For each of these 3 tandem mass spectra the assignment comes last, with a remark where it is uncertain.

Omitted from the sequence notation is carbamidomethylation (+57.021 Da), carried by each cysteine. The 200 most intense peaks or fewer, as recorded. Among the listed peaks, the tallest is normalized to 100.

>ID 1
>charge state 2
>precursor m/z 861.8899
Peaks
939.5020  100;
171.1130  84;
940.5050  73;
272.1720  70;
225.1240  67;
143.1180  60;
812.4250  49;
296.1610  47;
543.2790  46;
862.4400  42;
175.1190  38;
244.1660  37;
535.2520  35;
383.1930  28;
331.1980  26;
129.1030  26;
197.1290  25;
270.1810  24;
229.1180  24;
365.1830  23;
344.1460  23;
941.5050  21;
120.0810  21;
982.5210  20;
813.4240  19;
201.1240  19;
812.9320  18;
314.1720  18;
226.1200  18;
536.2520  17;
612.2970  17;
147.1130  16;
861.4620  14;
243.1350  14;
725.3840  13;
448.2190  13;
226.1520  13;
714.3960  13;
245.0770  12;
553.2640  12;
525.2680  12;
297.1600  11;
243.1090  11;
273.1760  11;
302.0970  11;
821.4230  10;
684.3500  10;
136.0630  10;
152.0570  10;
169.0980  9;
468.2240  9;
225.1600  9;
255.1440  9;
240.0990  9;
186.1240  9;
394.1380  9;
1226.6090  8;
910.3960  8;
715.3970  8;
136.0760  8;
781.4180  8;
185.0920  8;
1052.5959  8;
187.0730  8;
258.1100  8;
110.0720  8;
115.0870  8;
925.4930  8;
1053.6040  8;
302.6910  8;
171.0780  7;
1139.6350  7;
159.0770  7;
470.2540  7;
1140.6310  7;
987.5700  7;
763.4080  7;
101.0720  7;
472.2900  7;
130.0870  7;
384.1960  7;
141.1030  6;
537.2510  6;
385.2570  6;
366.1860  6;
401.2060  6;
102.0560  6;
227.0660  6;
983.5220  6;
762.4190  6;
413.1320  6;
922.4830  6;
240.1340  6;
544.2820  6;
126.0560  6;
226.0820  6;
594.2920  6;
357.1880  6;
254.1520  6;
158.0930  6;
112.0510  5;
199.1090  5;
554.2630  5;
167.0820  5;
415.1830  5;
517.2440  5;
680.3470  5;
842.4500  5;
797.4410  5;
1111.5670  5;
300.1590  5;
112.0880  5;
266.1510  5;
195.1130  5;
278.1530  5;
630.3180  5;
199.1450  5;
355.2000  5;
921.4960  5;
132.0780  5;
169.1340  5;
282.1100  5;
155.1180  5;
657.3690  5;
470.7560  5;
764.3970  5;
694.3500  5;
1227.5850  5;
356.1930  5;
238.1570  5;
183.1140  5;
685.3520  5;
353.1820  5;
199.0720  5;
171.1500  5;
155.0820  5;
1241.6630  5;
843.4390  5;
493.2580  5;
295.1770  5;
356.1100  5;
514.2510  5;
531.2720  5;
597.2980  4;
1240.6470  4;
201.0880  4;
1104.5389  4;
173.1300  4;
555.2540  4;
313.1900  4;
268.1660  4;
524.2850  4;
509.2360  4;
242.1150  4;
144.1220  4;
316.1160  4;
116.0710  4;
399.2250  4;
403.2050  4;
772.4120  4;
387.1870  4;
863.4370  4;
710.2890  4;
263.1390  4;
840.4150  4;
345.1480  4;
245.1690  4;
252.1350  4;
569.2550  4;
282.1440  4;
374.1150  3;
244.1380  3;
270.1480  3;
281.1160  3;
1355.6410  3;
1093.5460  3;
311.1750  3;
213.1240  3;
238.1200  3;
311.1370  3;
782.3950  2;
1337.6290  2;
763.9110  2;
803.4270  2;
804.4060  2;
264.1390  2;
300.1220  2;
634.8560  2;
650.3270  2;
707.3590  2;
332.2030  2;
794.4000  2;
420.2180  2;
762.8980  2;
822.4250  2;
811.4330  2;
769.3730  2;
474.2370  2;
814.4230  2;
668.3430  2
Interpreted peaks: b2 (171.11), a2 (143.12), y5 (543.28), y2 (244.17), y3 (331.20), y1-H2O (129.10), b3 (270.18), int(VED) (344.15), y10-H3PO4 (982.52), y3-NH3 (314.17), y6-H3PO4 (612.30), y1 (147.11), y7-H3PO4 (725.38), y5-H2O (525.27), int(DEG) (302.10), y8 (910.40), y9-H3PO4 (925.49), y1-NH3 (130.09), immonium E (102.06), y10-H3PO4 isotope (983.52), y5 isotope (544.28), int(DEGI) (415.18), y11-H3PO4 (1111.57), int(PDS-H2O) (282.11), b5 (514.25), y3-H2O (313.19), a2 isotope (144.12), b4 (399.23), int(EGIS) (387.19), int(VED) isotope (345.15), y2 isotope (245.17), y13-H3PO4 (1355.64), int(PDS) (300.12), y3 isotope (332.20)
Candidate: AVVEDEGISLS(ph)PDSPK
Conf.: fairly confident, 85%
Organism: Neurospora crassa

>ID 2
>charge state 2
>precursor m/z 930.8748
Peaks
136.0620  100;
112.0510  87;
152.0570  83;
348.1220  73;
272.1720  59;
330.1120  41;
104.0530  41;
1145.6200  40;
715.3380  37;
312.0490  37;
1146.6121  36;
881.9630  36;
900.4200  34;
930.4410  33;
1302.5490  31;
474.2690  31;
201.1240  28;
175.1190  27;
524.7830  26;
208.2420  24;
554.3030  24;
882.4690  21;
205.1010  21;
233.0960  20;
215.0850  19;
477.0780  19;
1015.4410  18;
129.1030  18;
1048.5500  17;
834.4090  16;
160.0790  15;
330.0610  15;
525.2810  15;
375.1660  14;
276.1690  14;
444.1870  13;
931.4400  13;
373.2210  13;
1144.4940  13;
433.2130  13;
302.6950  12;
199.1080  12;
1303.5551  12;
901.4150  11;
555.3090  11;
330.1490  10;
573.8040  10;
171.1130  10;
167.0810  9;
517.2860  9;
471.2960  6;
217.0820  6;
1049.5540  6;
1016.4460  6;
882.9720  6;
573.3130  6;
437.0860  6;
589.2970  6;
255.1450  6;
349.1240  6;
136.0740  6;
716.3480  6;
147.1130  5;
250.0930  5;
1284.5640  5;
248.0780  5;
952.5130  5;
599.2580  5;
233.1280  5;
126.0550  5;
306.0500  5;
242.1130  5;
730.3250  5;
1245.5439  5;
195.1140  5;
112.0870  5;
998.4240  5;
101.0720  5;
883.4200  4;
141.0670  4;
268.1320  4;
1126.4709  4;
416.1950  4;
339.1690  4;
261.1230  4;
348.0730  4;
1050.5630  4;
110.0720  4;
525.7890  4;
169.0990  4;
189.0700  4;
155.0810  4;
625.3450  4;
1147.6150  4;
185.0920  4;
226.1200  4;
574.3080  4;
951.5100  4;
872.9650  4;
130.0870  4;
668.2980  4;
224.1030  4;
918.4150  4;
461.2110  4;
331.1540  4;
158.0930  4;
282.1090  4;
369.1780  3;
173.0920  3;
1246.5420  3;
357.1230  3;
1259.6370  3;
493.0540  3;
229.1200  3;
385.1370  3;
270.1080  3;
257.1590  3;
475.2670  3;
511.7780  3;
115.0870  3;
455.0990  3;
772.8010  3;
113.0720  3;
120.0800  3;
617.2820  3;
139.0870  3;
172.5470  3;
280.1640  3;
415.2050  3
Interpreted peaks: b3 (348.12), y2 (272.17), b3-H2O (330.11), immonium M (104.05), y7-H3PO4 (715.34), y9-H3PO4 (900.42), y13-H3PO4 (1302.55), y4 (474.27), y1 (175.12), a2 (205.10), b2 (233.10), b2-H2O (215.09), y10-H3PO4 (1015.44), y3 (373.22), y11-H3PO4 (1144.49), a4 (433.21), y13-H3PO4 isotope (1303.56), y10-H3PO4 isotope (1016.45), y5 (589.30), y2-NH3 (255.15), b3 isotope (349.12), y7-H3PO4 isotope (716.35), y12-H3PO4 (1245.54), immonium R-NH3 (112.09), immonium Q (101.07), b4 (461.21), y1-NH3 (158.09), y12-H3PO4 isotope (1246.54)
Candidate: MTDIGTEDGQGS(ph)DTTPR
Conf.: fairly confident, 90%
Organism: Neurospora crassa

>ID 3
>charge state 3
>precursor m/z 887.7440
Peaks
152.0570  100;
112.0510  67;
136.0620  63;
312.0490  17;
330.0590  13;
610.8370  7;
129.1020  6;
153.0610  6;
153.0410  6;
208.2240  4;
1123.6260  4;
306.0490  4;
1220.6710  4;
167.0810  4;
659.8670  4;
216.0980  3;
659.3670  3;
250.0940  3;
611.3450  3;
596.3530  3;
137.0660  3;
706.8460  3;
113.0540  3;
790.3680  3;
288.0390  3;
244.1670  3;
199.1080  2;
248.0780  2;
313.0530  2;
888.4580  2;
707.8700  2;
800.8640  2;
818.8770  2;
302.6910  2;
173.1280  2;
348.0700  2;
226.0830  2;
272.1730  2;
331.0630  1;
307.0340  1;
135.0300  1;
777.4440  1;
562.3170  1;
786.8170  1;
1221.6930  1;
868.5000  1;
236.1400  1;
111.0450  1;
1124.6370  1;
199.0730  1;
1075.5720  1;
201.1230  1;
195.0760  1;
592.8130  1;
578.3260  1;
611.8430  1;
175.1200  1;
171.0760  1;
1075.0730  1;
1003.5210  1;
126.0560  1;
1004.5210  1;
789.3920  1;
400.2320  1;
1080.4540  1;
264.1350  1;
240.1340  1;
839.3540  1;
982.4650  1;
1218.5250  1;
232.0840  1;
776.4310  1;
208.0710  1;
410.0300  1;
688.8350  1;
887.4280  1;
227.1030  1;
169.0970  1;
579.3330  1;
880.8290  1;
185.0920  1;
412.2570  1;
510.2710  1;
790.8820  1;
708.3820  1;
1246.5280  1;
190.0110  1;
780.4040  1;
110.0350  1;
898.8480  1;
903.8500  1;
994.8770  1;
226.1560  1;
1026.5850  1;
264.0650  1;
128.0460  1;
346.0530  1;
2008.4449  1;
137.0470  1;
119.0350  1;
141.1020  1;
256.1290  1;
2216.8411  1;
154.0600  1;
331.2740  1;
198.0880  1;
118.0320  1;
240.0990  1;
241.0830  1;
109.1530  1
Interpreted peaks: y12++ (610.84), y11 (1123.63), y12 (1220.67), y13++ isotope (659.87), b2 (216.10), y13++ (659.37), y5 (596.35), y11++ (562.32), y8 (868.50), y11 isotope (1124.64), b2-NH3 (199.07), y1 (175.12), y3 (400.23), b10 (1080.45), b10-H3PO4 (982.47), b12-H3PO4 (1246.53), y10 (1026.59), b2-H2O (198.09)
Candidate: NTT(ph)PGNRSTAPS(ph)PPPSAGSKPVPQR
Conf.: leaning, 65%
Runners-up: NTT(ph)PGNRST(ph)APSPPPSAGSKPVPQR (doubtful, 10%); NTT(ph)PGNRS(ph)TAPSPPPSAGSKPVPQR (doubtful, 5%)
Same sequence; the site is what is uncertain.

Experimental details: This one is from Neurospora crassa. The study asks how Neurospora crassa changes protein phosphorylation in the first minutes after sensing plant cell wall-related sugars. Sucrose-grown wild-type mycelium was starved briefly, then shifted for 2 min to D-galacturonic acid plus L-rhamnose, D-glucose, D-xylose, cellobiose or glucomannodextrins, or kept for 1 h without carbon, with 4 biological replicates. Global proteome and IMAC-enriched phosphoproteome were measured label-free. The sample: strain: FGSC 2489; genotype: wild type; medium: Vogel's salts, pre-grown on 2% sucrose; treatment: glucomannodextrins; dose: 2 mM; time: 2 minute; extract: IMAC phosphopeptide enrichment. The peptides come from proteins digested with trypsin. Measurements were performed with Q Exactive as the instrument.